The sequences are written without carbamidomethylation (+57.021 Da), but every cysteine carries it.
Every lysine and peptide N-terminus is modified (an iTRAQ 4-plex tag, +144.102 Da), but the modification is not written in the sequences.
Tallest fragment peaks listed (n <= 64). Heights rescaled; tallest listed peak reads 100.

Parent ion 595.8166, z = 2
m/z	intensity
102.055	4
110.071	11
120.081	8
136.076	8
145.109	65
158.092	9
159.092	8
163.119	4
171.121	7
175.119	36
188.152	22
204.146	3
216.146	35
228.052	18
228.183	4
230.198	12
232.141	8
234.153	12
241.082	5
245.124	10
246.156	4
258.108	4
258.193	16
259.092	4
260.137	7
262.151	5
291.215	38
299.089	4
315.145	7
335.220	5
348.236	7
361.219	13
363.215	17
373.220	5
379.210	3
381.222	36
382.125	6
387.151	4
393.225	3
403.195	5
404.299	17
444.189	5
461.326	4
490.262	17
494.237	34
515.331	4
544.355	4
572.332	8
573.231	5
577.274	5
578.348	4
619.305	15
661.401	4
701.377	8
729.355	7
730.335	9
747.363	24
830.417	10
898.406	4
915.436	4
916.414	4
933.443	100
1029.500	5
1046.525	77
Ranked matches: {"IWQEEVSR": 0.99}
Modified residues: only the fixed ones | Formula: C50[13C]3H83N14[15N]O16 | Monoisotopic mass: 1189.6213 Da | Share of listed intensity explained: 46% | Protein: WASH complex subunit 5 (Washc5, Q8C2E7) | Protein's organism: Mus musculus
Labelled peaks: 102.055 is imm. E; 145.109 is cleaved tag; 158.092 is y1-NH3; 159.092 is imm. W; 175.119 is y1; 230.198 is a1; 245.124 is y2-NH3; 258.193 is b1; 262.151 is y2; 361.219 is y3; 387.151 is QEE internal; 444.189 is WQE internal; 490.262 is y4; 572.332 is b3; 573.231 is WQEE internal; 619.305 is y5; 701.377 is b4; 729.355 is y6-H2O; 730.335 is y6-NH3; 747.363 is y6; 830.417 is b5; 915.436 is y7-H2O; 916.414 is y7-NH3; 933.443 is y7

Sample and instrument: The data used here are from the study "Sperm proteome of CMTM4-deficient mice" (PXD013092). Sample source (organism): Mus musculus. Recorded for this sample: material: sperm; itraq mix: Cmtm4 knockout and wild type. Protease: trypsin. Run on Q Exactive.